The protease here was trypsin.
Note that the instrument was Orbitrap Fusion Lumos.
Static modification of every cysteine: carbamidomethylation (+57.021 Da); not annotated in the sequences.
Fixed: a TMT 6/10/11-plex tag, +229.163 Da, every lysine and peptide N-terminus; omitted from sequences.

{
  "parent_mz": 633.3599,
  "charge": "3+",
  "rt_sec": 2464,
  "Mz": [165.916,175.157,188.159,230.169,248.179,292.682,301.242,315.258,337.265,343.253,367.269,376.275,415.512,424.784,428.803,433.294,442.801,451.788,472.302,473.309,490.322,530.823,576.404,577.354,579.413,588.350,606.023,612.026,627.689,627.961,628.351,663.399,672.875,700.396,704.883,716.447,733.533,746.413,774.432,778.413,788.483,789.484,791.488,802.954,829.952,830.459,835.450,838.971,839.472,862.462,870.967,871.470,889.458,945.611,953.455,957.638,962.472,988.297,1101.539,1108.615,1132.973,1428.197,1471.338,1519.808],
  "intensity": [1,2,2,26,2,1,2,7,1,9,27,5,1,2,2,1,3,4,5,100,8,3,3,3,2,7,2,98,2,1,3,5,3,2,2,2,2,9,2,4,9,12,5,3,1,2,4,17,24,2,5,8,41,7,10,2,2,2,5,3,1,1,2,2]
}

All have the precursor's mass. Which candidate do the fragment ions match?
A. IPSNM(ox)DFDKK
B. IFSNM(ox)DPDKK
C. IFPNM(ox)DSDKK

Result: B, IFSNM(ox)DPDKK.

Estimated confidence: 99%
Matched peaks: whole tag (230.169); a1 (315.258); b1 (343.253); y2(2+) (367.269); y1 (376.275); y3(2+) (424.784); y4(2+) (473.309); b2 (490.322); y5(2+) (530.823); b3 (577.354); precursor-CH4SO(3+) (612.026); precursor-NH3(3+) (627.689); y8-CH4SO(2+) (672.875); y8(2+) (704.883); y2 (733.533); y9-CH4SO(2+) (746.413); b5-CH4SO (774.432); y9(2+) (778.413); b6-CH4SO (889.458); y4 (945.611); b6 (953.455); b8-CH4SO (1101.539)